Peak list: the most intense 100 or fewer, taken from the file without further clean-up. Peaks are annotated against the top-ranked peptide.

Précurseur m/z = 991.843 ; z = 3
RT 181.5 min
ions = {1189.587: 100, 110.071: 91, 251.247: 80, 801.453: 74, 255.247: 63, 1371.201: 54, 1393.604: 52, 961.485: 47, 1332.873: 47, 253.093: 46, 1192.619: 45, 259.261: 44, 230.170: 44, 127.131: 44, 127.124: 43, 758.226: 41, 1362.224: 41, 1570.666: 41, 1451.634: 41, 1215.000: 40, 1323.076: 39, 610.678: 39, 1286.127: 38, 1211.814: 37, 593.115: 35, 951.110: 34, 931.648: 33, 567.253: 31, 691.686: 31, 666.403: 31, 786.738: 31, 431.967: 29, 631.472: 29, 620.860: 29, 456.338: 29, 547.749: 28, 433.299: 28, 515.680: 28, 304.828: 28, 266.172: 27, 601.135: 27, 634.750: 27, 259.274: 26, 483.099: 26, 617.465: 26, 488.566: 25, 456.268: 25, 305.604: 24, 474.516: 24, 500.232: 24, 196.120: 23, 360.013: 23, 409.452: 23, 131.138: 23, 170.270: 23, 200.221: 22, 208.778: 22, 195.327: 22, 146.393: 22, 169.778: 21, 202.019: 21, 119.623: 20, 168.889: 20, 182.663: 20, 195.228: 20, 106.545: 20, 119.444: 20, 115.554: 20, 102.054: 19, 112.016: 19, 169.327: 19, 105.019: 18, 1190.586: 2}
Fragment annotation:
y2 +GK(+229.16): 433.299
y9: 1192.619
b2 +(+229.16)-IL: 456.338
b5 +TED: 801.453
b6 +C(+57.02): 961.485
b8 +ID: 1189.587
Imm-E: 102.054
Imm-H: 110.071
whole tag: 230.170
reporter ion: 127.124
reporter ion: 127.131
reporter ion: 131.138
b8 iso1: 1190.586
Best match: (+229.16)-ILTEDC(+57.02)IDQVHDIIESDLSDGK(+229.16) (0.90)
Modified residues: a TMT 6/10/11-plex tag on the N-terminus, carbamidomethylation on C6 and a TMT 6/10/11-plex tag on K22
Theoretical neutral mass: 2972.5054 Da
Intensity explained: 24%
Bonds covered: 6 of 21
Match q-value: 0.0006
Source protein: G-protein coupled receptors family 1 profile domain-containing protein (MGAL_10B057224, A0A8B6GJI8)
Neutral mass: 2972.507 Da

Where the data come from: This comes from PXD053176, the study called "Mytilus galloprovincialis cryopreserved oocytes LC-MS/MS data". The sample analysed here came from Mytilus galloprovincialis. Experimental condition: material: oocytes; multiplexed conditions: seawater control, DMSO 1.5 M, ethylene glycol 1.5 M, each cryoprotectant with flash freezing or monitored slow freezing; fraction: 3. Peptides were produced with trypsin as the protease. Instrument for these spectra: LTQ Orbitrap Elite.